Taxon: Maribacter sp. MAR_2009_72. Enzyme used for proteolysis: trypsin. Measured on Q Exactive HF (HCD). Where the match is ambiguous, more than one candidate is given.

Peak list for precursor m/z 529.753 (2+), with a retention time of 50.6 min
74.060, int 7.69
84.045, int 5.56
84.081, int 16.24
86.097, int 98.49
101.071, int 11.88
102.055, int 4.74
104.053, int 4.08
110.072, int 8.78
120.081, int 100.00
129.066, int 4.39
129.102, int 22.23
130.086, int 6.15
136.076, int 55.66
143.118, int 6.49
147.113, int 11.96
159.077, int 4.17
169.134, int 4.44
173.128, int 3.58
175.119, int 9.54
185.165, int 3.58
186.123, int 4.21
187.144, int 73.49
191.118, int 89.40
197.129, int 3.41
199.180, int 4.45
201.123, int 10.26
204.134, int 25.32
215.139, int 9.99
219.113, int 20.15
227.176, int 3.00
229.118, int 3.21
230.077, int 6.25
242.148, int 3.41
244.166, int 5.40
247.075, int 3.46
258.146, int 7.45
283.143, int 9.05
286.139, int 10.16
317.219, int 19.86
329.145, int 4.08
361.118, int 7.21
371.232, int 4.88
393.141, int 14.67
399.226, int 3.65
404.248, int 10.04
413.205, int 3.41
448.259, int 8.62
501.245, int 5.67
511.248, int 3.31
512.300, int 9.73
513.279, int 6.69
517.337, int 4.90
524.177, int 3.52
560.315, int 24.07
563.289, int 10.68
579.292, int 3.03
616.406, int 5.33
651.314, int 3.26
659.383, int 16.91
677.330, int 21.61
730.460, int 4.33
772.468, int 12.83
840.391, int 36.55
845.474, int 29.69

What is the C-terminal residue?
Lysine (K).

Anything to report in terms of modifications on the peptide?
None to report.

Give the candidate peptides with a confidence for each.
AFYNDMLGK
Confidence in the match: secure

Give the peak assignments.
147.11 -> y1 | 204.13 -> y2 | 317.22 -> y3 | 448.26 -> y4 | 563.29 -> y5 | 677.33 -> y6 | 840.39 -> y7 | 219.11 -> b2 | 129.10 -> y1-H2O | 130.09 -> y1-NH3 | 186.12 -> y2-H2O | 191.12 -> a2 | 230.08 -> internal ND | 247.08 -> internal DM | 361.12 -> internal NDM | 393.14 -> internal YND | 84.08 -> Imm-K-NH3 | 86.10 -> Imm-L/I | 104.05 -> Imm-M | 120.08 -> Imm-F | 136.08 -> Imm-Y

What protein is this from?
ornithine aminotransferase (SAMN05192545_2079, A0ABY0UJY0, Maribacter dokdonensis), residues 84 to 92; the same sequence is also encoded elsewhere (other genes: 1).

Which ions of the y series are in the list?
y1, y2, y3, y4, y5, y6 and y7.

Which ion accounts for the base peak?
Peak at m/z 120.081, assigned Imm-F: the immonium ion of phenylalanine.

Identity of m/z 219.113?
The annotation at m/z 219.113 is b2, which stands for the first 2 residues (AF), charge 1+.